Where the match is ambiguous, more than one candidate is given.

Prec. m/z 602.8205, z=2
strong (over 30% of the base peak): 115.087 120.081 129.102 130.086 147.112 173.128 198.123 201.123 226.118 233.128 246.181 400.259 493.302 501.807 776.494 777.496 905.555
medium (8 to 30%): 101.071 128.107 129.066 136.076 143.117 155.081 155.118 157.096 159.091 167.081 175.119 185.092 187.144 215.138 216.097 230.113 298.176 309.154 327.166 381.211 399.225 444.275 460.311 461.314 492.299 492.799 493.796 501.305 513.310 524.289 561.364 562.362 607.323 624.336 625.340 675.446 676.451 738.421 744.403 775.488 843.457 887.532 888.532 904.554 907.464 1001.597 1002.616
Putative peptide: SLPYGWTPGVK
Confidence in the match: 99%
Mods: none
Molecular formula: C58H85N13O15
Theoretical neutral mass: 1203.6288 Da
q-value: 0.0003
Measured neutral mass: 1203.626 Da
Cleavage: one end was not made by the enzyme
Annotated peaks: 147.112 (y1) | 246.181 (y2) | 400.259 (y4) | 501.305 (y5) | 744.403 (y7) | 907.464 (y8) | 201.123 (b2) | 298.176 (b3) | 129.102 (y1-H2O) | 130.086 (y1-NH3) | 173.128 (a2) | 136.076 (immonium Y) | 159.091 (immonium W)

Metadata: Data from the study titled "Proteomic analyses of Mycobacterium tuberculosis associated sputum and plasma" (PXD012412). Species in the dataset: Mycobacterium tuberculosis and Homo sapiens. The sample: extract: FASP tryptic digest. Protein cleavage by trypsin. Fragment spectra were generated by HCD and measured on Q Exactive.